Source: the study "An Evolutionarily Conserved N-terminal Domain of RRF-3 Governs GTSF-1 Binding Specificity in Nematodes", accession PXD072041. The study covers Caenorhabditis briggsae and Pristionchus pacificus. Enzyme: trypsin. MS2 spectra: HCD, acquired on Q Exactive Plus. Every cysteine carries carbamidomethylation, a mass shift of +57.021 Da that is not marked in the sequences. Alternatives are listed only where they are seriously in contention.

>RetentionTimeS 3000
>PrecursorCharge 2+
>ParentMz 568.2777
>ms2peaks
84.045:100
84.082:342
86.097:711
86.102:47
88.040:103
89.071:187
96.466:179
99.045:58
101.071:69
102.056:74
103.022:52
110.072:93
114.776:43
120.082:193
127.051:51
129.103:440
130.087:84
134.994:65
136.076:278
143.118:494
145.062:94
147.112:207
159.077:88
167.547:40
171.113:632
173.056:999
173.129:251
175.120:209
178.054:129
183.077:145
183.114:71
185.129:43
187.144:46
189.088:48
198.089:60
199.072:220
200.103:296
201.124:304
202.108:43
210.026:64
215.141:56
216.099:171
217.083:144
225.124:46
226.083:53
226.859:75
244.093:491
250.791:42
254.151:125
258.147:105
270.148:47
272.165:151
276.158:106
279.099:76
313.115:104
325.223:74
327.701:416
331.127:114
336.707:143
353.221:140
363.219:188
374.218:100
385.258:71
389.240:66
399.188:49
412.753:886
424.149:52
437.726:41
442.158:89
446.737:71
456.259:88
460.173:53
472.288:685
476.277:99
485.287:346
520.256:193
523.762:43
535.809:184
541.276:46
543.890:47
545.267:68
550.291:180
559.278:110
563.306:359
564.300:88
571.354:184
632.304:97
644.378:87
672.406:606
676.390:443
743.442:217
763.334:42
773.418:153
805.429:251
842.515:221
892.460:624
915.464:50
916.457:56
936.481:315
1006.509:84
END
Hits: {"N[Deamidated]GASEISSIEK": "99%"}
Modified residues: deamidation on N1; Molecular formula: C46H78N12O21; Monoisotopic mass: 1134.5404 Da; Share of listed intensity explained: 36%; Stretches of unproven order: N1-G2
What each peak is:
147.112: y1+
276.158: y2+
389.240: y3+
476.277: y4+
563.306: y5+
676.390: y6+
805.429: y7+
892.460: y8+
446.737: y8++
173.056: b2+
244.093: b3+
331.127: b4+
460.173: b5+
129.103: y1-H2O+
130.087: y1-NH3+
258.147: y2-H2O+
437.726: y8-H2O++
226.083: b3-H2O+
313.115: b4-H2O+
442.158: b5-H2O+
88.040: a1+
145.062: a2+
216.099: a3+
559.278: prec-H2O++
84.045: immonium E-H2O
84.082: immonium K-NH3
86.097: immonium L/I
102.056: immonium E